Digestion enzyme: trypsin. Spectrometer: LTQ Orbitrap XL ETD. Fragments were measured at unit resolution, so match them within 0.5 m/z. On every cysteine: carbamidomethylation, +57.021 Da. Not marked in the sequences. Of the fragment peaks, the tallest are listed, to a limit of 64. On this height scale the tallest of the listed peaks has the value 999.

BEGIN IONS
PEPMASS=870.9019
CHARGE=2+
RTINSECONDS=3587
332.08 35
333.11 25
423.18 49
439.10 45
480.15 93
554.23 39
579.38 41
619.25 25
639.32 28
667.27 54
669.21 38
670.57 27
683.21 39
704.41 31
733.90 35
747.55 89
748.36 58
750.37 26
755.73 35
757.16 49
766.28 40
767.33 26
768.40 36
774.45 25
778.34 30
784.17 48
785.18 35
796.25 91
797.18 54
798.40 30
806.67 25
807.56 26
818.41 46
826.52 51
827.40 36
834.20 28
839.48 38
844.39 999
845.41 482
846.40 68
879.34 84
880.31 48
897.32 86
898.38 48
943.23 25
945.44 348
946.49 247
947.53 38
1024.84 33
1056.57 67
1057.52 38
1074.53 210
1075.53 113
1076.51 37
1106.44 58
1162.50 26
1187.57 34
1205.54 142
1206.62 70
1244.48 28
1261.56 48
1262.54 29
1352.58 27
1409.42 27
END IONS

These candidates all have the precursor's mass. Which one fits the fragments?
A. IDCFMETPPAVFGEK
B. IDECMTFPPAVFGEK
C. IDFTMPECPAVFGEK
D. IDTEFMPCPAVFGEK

(A)
Series b and y, matched ions: 16 for A, 11 for B, 9 for C and 8 for D.

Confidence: 99%
Interpreted peaks: 333.11: y3; 480.15: y4; 579.38: y5; 747.55: y7; 844.39: y8; 945.44: y9; 1074.53: y10; 1205.54: y11; 1352.58: y12; 667.27: b5; 796.25: b6; 897.32: b7; 1162.50: b10; 1261.56: b11; 1056.57: y10-H2O; 1187.57: y11-H2O; 778.34: b6-H2O; 879.34: b7-H2O; 797.18: b6 M+1; 845.41: y8 M+1; 880.31: b7-H2O M+1; 898.38: b7 M+1; 946.49: y9 M+1; 1075.53: y10 M+1; 1206.62: y11 M+1; 1262.54: b11 M+1